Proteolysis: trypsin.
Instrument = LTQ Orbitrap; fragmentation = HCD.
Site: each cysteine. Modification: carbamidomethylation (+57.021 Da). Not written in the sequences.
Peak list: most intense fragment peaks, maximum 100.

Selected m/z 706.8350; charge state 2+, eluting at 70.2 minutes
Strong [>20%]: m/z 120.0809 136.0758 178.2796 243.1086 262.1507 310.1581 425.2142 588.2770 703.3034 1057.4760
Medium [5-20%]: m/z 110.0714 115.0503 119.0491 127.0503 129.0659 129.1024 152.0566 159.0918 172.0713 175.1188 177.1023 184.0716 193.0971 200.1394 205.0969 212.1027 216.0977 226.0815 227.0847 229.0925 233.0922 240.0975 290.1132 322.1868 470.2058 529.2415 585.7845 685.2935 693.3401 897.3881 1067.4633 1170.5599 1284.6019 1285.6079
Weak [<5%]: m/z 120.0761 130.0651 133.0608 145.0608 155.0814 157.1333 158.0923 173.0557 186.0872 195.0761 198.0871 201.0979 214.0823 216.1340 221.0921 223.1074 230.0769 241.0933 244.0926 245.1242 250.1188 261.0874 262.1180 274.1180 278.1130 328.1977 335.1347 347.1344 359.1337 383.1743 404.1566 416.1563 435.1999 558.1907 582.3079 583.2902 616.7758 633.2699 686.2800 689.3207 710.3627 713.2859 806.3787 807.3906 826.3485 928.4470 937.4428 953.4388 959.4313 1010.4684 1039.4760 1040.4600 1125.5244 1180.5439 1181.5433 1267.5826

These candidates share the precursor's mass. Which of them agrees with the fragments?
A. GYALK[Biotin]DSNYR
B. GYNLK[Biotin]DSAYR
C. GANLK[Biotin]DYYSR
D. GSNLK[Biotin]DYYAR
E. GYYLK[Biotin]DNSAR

C - GANLK[Biotin]DYYSR. Matched fragment ions of the b and y series: 2 for A, 3 for B, 13 for C, 2 for D and 2 for E.

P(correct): 90%
Annotated peaks: b2 = 129.0659, imm Y = 136.0758, y1-NH3 = 158.0923, y1 = 175.1188, int(AN) = 186.0872, b3-NH3 = 226.0815, b3 = 243.1086, y2-NH3 = 245.1242, y2 = 262.1507, y3 = 425.2142, int(K[Biotin]D) = 470.2058, y6++ = 529.2415, int(NLK[Biotin]) = 582.3079, int(LK[Biotin]D) = 583.2902, y7++ = 585.7845, y4 = 588.2770, int(K[Biotin]DY) = 633.2699, y5-H2O = 685.2935, y5-NH3 = 686.2800, b5-NH3 = 693.3401, y5 = 703.3034, b5 = 710.3627, y6 = 1057.4760, y7 = 1170.5599, y8-NH3 = 1267.5826, y8 = 1284.6019, y8 M+1 = 1285.6079